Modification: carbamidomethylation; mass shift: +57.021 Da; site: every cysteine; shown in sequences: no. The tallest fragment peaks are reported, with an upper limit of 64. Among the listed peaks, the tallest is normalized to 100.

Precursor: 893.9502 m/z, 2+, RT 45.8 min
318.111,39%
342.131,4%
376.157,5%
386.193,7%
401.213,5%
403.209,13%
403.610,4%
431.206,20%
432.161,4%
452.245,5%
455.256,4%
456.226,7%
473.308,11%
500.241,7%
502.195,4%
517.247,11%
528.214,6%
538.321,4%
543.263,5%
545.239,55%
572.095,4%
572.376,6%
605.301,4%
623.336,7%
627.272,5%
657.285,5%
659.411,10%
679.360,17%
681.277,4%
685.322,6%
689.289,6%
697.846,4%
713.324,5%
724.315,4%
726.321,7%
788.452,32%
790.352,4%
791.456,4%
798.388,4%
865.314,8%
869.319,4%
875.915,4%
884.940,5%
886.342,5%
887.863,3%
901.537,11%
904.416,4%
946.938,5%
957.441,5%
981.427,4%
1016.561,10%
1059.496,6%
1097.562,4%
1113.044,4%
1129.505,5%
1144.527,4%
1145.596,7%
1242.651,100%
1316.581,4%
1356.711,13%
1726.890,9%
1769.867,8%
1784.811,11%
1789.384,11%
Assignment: AMDINPEDIESVNVLK (99%)
Chemical formula: C76H127N19O28S | Calculated mass: 1785.8819 Da | Precursor error: +2.2 ppm | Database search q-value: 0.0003 | Measured neutral mass: 1785.886 Da | Residues the ladder does not order: A1-D3, N13-K16
What each peak is: 473.308: y4+, 572.376: y5+, 659.411: y6+, 788.452: y7+, 901.537: y8+, 1016.561: y9+, 1145.596: y10+, 1242.651: y11+, 1356.711: y12+, 318.111: b3+, 545.239: b5+, 528.214: b5-NH3+, 981.427: b9-H2O+, 517.247: a5+, 884.940: parent-H2O++, 342.131: internal PED

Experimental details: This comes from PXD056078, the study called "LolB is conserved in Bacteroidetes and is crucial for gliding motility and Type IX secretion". Taxon: Flavobacterium johnsoniae. The digest was prepared with trypsin. Which instrument? timsTOF Pro.